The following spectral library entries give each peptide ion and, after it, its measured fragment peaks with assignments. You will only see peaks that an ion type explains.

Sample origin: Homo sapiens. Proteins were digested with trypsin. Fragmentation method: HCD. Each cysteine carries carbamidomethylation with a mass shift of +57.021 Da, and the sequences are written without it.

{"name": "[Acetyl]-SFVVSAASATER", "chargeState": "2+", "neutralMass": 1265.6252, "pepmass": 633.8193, "peaks": [[120.081, 56, "immonium F"], [175.119, 18, "y1"], [259.108, 100, "b2-H2O"], [277.119, 33, "b2"], [348.193, 25, "a3"], [376.187, 75, "b3"], [475.254, 5, "b4"], [476.251, 7, "y4"], [544.283, 5, "b5-H2O"], [545.272, 5, "y5-H2O"], [563.278, 20, "y5"], [705.347, 25, "y7"], [792.385, 53, "y8"], [873.440, 6, "y9-H2O"], [891.450, 32, "y9"]]}
Confidence: almost certain

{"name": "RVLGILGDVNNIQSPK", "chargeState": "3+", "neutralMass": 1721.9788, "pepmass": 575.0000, "peaks": [[101.072, 8, "immonium Q"], [129.103, 26, "y1-H2O"], [130.087, 11, "y1-NH3"], [143.118, 6, "int. LG-CO"], [147.113, 19, "y1"], [157.098, 4, "y3-H2O 2+"], [171.113, 9, "int. LG"], [185.093, 4, "int. SP"], [200.140, 27, "int. NI-CO"], [214.119, 4, "int. VN"], [216.098, 4, "int. QS"], [226.155, 8, "y2-H2O"], [228.135, 9, "int. NI"], [229.093, 8, "int. NN"], [242.150, 4, "int. IQ"], [244.166, 32, "y2"], [272.124, 4, "int. GDV"], [286.140, 13, "int. LGD"], [331.198, 35, "y3"], [342.178, 5, "int. NNI"], [369.262, 4, "b3"], [426.283, 26, "b4"], [441.247, 8, "y4-H2O"], [442.229, 8, "y4-NH3"], [459.257, 20, "y4"], [511.373, 31, "a5"], [539.368, 100, "b5"], [572.342, 16, "y5"], [624.457, 11, "a6"], [652.452, 19, "b6"], [669.359, 4, "y6-NH3"], [686.385, 17, "y6"], [709.474, 11, "b7"], [783.402, 11, "y7-NH3"], [800.428, 39, "y7"], [824.501, 86, "b8"], [882.466, 4, "y8-NH3"], [899.499, 5, "y8"], [923.571, 8, "b9"], [1037.612, 5, "b10"], [1054.518, 8, "y10-NH3"], [1071.545, 12, "y10"], [1151.656, 6, "b11"]]}
Confidence: almost certain